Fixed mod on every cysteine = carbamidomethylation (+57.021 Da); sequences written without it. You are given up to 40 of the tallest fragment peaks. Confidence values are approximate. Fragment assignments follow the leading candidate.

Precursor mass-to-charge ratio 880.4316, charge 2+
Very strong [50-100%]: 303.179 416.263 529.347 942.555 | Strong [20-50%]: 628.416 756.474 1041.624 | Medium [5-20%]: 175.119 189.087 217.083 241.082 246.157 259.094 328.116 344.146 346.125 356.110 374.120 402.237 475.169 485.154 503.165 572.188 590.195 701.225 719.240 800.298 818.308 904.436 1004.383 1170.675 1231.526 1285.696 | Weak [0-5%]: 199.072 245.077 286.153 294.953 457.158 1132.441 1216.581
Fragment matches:
mz,ion
175.12,y1
189.09,a2
199.07,b2-H2O
217.08,b2
241.08,internal EE-H2O
245.08,internal ED
246.16,y2
259.09,internal EE
286.15,y3-NH3
303.18,y3
328.12,b3-H2O
344.15,internal DEV
346.13,b3
356.11,internal EED-H2O
374.12,internal EED
416.26,y4
457.16,b4-H2O
475.17,b4
503.17,internal EEED
529.35,y5
572.19,b5-H2O
590.20,b5
628.42,y6
701.23,b6-H2O
719.24,b6
756.47,y7
800.30,b7-H2O
818.31,b7
942.56,y8
1004.38,b8
1041.62,y9
1132.44,b9
1170.68,y10
1231.53,b10
1285.70,y11
Call: SEEEDEVWQVIIGAR [confident]
Modified residues: none
Molecular formula: C76H118N20O28
Precursor error: +3.5 ppm
Intensity explained: 95%
Cleavages seen: 13 of 14
Measured neutral mass: 1758.849 Da

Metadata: The sample comes from Homo sapiens. Precursors were fragmented using HCD.